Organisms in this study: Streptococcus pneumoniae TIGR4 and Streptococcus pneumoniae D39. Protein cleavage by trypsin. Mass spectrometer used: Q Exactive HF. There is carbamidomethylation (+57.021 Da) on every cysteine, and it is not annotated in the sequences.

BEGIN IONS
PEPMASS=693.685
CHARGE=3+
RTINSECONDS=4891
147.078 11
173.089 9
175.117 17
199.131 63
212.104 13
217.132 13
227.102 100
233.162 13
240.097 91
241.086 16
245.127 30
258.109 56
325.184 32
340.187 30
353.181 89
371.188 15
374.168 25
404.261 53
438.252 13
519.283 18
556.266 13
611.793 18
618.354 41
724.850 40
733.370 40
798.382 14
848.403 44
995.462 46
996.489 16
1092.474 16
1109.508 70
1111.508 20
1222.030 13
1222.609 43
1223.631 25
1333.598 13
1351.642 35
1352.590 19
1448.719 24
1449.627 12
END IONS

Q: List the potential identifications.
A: EQLIFPEINFDDVDKTR
Probability correct: 0.99
Lower-ranked matches: none

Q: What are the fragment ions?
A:
227.102  internal-PE
240.097  b2-H2O+
353.181  b3-H2O+
1109.508  y9+
258.109  b2+
404.261  y3+
995.462  y8+
848.403  y7+
1222.609  y10+
618.354  y5+
724.850  y12++
733.370  y6+
1351.642  y11+
245.127  internal-FP
374.168  internal-FPE
1448.719  y12+
519.283  y4+
611.793  y10++
175.117  y1+
241.086  b2-NH3+
1092.474  y9-NH3+
371.188  b3+
798.382  y13++
217.132  internal-FP-CO

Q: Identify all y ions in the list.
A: y1, y3, y4, y5, y6, y7, y8, y9, y10, y11, y12 and y13.

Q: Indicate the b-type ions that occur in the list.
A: b2 and b3.

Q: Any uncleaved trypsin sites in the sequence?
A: No cut occurred after K15, so the count is 1.

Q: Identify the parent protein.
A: Large ribosomal subunit protein uL5 (rplE, Q04MM4, Streptococcus pneumoniae), residues 135 to 151.